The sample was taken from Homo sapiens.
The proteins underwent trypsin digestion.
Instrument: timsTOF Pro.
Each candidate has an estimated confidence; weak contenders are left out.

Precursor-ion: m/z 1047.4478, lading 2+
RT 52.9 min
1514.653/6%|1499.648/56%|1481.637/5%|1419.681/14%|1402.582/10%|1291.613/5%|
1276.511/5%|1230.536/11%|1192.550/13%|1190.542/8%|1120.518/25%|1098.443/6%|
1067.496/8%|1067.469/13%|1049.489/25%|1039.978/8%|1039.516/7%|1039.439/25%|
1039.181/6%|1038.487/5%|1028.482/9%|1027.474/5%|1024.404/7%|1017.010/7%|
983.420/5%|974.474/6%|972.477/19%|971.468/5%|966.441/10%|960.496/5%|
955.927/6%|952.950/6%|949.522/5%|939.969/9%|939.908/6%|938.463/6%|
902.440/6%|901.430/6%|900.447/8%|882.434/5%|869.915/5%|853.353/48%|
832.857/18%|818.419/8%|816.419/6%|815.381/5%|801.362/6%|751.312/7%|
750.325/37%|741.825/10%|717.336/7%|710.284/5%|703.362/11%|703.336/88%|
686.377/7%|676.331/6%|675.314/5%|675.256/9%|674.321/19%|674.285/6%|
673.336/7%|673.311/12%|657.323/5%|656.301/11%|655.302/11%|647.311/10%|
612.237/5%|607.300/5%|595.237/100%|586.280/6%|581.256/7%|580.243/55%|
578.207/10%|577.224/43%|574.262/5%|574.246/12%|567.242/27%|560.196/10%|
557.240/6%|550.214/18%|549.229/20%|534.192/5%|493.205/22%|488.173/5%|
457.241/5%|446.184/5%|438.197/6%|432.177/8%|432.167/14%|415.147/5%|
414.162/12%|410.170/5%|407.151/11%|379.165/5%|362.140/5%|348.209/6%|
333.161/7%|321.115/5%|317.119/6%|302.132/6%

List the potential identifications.
ESTNYPGDYTLC[Propionamide]VSC[Propionamide]DGK
Confidence: 99%

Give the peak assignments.
y3-NH3 = 302.132 | b4-H2O = 414.162 | b4-NH3 = 415.147 | b4 = 432.177 | y4 = 493.205 | a5 = 567.242 | b5-H2O = 577.224 | b5-NH3 = 578.207 | y5 = 580.243 | b5 = 595.237 | b6-H2O = 674.285 | b6-NH3 = 675.256 | y13-NH3²⁺ = 741.825 | y13²⁺ = 750.325 | y7 = 853.353 | y8 = 966.441 | y9-H2O = 1049.489 | y9 = 1067.496 | y10 = 1230.536 | y12 = 1402.582 | y13-H2O = 1481.637 | y13 = 1499.648 | b13 = 1514.653